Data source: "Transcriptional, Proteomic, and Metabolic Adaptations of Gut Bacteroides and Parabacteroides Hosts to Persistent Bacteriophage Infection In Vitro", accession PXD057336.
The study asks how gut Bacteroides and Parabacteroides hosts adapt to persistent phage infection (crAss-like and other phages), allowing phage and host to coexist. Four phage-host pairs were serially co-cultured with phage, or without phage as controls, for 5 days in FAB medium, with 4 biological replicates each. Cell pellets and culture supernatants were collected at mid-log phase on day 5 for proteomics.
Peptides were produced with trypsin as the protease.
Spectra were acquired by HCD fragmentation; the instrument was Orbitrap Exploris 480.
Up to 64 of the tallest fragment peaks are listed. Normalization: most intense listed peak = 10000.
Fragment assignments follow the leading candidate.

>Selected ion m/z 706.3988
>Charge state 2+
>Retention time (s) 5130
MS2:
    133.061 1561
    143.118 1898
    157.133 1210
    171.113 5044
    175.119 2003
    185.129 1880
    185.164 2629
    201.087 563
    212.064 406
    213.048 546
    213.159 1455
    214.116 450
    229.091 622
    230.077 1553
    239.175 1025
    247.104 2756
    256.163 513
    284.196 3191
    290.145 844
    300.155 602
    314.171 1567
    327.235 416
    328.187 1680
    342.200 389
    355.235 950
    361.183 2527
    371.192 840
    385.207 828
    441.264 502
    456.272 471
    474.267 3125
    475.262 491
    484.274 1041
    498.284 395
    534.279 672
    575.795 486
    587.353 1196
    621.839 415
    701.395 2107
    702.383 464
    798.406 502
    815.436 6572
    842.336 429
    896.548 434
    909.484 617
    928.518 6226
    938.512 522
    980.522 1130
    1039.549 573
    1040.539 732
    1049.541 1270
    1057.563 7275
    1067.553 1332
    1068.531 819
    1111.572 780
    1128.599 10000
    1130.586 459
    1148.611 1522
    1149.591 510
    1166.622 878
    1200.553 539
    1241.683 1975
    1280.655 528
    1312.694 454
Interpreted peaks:
175.119 → y1
290.145 → y2
361.183 → y3
474.267 → y4
587.353 → y5
701.395 → y6
815.436 → y7
928.518 → y8
1057.563 → y9
1128.599 → y10
1241.683 → y11
171.113 → b2
284.196 → b3
355.235 → b4
484.274 → b5
798.406 → y7-NH3
1039.549 → y9-H2O
1040.539 → y9-NH3
1111.572 → y10-NH3
143.118 → a2
157.133 → internal AI-CO
185.129 → internal AI
201.087 → internal AE
229.091 → internal NN
300.155 → internal IAD
314.171 → internal IAE
385.207 → internal AIAE
Best hit: VAIAELNNIIADR (99%)
PTMs: none; Molecular formula: C61H106N18O20; Theoretical neutral mass: 1410.7831 Da; Precursor mass error: -0.0 ppm; Share of listed intensity explained: 68%; Cleavages seen: 11 of 12; Protein: Glycine--tRNA ligase (glyQS, A0A139KUN0); Residues: 490-502; Protein's organism: Bacteroides intestinalis
Likely also present: VLDLIAHM[Oxidation]ASVNN, 2+, precursor 706.86. Ions: y1 133.061, b2 213.159, y2 247.104, b3 328.187, b8 909.484, b9 980.522, b10 1067.553, b11 1166.622